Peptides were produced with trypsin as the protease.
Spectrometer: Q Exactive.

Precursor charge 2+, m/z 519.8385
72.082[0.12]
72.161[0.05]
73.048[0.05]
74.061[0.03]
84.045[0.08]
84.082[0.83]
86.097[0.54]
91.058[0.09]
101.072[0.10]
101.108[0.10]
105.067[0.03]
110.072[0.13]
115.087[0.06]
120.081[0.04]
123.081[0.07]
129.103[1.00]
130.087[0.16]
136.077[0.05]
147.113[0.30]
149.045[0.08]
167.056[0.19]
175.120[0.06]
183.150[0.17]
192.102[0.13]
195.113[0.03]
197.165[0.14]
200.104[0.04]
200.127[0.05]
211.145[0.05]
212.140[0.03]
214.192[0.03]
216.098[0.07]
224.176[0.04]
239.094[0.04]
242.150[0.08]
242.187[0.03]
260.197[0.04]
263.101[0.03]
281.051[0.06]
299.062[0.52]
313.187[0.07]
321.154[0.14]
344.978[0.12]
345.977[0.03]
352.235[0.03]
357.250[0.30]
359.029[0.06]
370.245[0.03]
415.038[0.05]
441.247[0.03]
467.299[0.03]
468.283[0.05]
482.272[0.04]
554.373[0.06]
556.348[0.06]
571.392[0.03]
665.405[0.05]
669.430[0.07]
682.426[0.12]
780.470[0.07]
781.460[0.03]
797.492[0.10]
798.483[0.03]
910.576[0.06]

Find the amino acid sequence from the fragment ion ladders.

Converting the precursor at m/z 519.8385 (2+) to neutral mass gives 1037.662 Da.

y series, C-terminal end first, starting from the mass of water plus a proton (19.018):
y1 147.113: +128.095 = K
y2 260.197: +113.084 = L/I
y3 357.250: +97.053 = P
y5 556.348: +199.098 = tentatively A + Q, order unknown
y6 669.430: +113.082 = L/I
y7 797.492: +128.062 = Q
y8 910.576: +113.084 = L/I
How far from the last y ion to MH+? 128.09 = K

Beginning at a proton (1.007), read the b ions from the N-terminus:
b2 242.187: +241.180 = tentatively K + L/I, order unknown
b3 370.245: +128.058 = Q
b5 554.373: +184.128 = tentatively A + L/I, order unknown
b6 682.426: +128.053 = Q
What remains between the final b ion and the whole peptide (MH+, less water)? 338.23 = a gap that this step does not resolve

The complement of y 556.348 lies 71.04 from b 554.373: A

The peptide comes out as KIQLAQPIK, calculated mass 1037.660 Da. The masses do not tell L from I, so that choice is not read from the ladders.

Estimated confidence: confident
Annotation:
Q-NH3 immonium	84.045
K-NH3 immonium	84.082
L/I immonium	86.097
Q immonium	101.072
a1	101.108
y1-H2O	129.103
y1-NH3	130.087
y1	147.113
a2	214.192
b2-H2O	224.176
b2	242.187
y2	260.197
int. QLA	313.187
b3-H2O	352.235
y3	357.250
b3	370.245
int. QLAQ	441.247
y4-H2O	467.299
y4-NH3	468.283
b5	554.373
y5	556.348
b6-NH3	665.405
y6	669.430
b6	682.426
y7-NH3	780.470
y7	797.492
y8	910.576